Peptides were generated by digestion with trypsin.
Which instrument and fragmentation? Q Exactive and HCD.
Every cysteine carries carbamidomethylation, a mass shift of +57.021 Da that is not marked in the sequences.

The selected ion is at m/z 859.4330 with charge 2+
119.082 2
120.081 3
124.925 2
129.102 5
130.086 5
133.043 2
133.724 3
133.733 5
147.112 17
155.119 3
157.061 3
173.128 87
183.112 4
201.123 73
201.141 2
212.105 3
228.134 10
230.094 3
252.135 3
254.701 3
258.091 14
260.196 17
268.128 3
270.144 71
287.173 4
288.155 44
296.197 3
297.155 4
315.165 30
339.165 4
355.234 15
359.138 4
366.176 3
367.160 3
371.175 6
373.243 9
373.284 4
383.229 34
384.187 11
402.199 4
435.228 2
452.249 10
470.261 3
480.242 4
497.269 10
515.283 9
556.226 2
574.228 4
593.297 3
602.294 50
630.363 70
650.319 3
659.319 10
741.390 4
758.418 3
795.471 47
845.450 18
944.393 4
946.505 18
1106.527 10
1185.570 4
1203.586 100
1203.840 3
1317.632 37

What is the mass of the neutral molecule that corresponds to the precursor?
1716.851 Da [(m/z − 1.00728) × 2].

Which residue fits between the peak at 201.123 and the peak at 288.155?
The peaks are 87.032 apart, matching serine (S) with residue mass 87.032.

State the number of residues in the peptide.
The peptide has 15 residues.

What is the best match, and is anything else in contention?
SLSINPCTSQPCILK (confidence 99%)

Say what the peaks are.
y1 (147.112), y2 (260.196), y3 (373.284), y5 (630.363), y6 (758.418), y7 (845.450), y8 (946.505), y9 (1106.527), y10 (1203.586), y10^2 (602.294), y11 (1317.632), y11^2 (659.319), b2 (201.123), b3 (288.155), b5 (515.283), b11 (1185.570), y1-18 (129.102), y1-17 (130.086), y6-17 (741.390), y10-18^2 (593.297), y11-18^2 (650.319), b2-18 (183.112), b3-18 (270.144), b4-18 (383.229), b5-18 (497.269), a2 (173.128), int. NP (212.105), int. IN (228.134), int. PC-28 (230.094), int. PC (258.091), int. SIN-18 (297.155), int. SIN (315.165), int. PCT (359.138), int. PCI (371.175), int. PCTSQ (574.228), Imm-C(cam) (133.043)

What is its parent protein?
MD-2-related lipid-recognition domain-containing protein (TRIADDRAFT_37155, B3RMY9, Trichoplax adhaerens), residues 35 to 49.

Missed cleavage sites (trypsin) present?
None were missed.

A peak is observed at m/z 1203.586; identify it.
The ion observed at m/z 1203.586 is y10. It represents the last 10 residues (PCTSQPCILK), charge 1+.

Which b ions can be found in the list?
b2, b3, b5 and b11.